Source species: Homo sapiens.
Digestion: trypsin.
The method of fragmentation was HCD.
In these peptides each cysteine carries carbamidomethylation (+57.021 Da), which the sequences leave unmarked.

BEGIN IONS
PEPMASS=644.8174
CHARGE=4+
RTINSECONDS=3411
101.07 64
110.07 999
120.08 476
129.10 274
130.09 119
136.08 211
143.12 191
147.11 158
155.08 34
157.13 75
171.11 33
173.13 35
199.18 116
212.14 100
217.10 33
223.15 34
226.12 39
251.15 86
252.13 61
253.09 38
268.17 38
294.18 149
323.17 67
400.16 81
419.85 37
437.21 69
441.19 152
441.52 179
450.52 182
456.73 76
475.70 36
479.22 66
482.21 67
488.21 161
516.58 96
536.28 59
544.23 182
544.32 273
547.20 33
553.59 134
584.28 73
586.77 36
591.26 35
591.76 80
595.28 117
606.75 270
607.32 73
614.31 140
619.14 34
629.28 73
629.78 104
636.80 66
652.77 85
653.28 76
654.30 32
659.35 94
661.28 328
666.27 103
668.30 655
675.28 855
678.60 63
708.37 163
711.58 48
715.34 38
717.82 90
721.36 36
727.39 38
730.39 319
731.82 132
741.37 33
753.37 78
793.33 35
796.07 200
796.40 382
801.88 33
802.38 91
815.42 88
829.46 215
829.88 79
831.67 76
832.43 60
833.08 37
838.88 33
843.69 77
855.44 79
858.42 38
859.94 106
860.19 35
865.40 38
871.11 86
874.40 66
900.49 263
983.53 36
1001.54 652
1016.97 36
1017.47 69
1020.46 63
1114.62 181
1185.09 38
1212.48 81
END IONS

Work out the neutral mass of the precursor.
The calculation (m/z − 1.00728) × 4 returns 2575.240 Da.

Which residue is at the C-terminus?
K, lysine.

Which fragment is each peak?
[(147.11, "y1+"), (294.18, "y2+"), (544.32, "y4+"), (659.35, "y5+"), (730.39, "y6+"), (829.46, "y7+"), (900.49, "y8+"), (1001.54, "y9+"), (1114.62, "y10+"), (400.16, "b3+"), (547.20, "b4+"), (1212.48, "b10+"), (606.75, "b10++"), (675.28, "b11++"), (450.52, "b11+++"), (731.82, "b12++"), (488.21, "b12+++"), (838.88, "b14++"), (874.40, "b15++"), (1016.97, "b18++"), (129.10, "y1-H2O+"), (130.09, "y1-NH3+"), (983.53, "y9-H2O+"), (666.27, "b11-H2O++"), (829.88, "b14-H2O++"), (865.40, "b15-H2O++"), (143.12, "int. AV-CO"), (171.11, "int. AV"), (223.15, "int. HL-CO"), (251.15, "int. HL"), (253.09, "int. DH"), (437.21, "int. ADHL"), (101.07, "imm(Q)"), (110.07, "imm(H)"), (120.08, "imm(F)"), (1017.47, "b18++ iso1")]

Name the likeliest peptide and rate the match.
FDHM[Oxidation]QQHSGQHLITAVADHLFK
Reliability: confident

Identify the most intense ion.
m/z 110.07 corresponds to imm(H), i.e. the immonium ion of histidine.